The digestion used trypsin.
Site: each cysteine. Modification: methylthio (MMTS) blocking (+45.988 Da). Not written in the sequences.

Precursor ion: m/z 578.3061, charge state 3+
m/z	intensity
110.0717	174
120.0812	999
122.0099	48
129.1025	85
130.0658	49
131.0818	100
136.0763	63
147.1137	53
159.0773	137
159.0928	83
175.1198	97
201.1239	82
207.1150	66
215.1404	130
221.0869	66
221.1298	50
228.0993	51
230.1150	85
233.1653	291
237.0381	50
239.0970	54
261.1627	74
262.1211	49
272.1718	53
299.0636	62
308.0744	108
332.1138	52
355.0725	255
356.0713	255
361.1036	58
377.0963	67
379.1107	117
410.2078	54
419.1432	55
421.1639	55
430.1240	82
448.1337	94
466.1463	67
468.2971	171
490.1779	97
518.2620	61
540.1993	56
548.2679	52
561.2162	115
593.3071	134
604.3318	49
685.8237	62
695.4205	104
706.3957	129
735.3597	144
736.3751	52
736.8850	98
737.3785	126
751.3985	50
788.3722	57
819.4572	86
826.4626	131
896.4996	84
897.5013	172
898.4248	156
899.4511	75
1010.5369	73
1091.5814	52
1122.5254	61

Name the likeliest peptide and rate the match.
FISFFGHAMGGIPVPR, probability 0.99

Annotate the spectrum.
y_1+ (175.1198), y_2+ (272.1718), y_4+ (468.2971), y_7+ (695.4205), y_8+ (826.4626), y_9+ (897.5013), y_11+ (1091.5814), y_14++ (736.8850), b_2+ (261.1627), b_10++ (548.2679), a_2+ (233.1653), Imm-H (110.0717), Imm-F (120.0812)

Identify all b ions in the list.
b2 and b10.

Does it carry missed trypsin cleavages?
Missed cleavages: none.

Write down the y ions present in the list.
y1, y2, y4, y7, y8, y9, y11 and y14.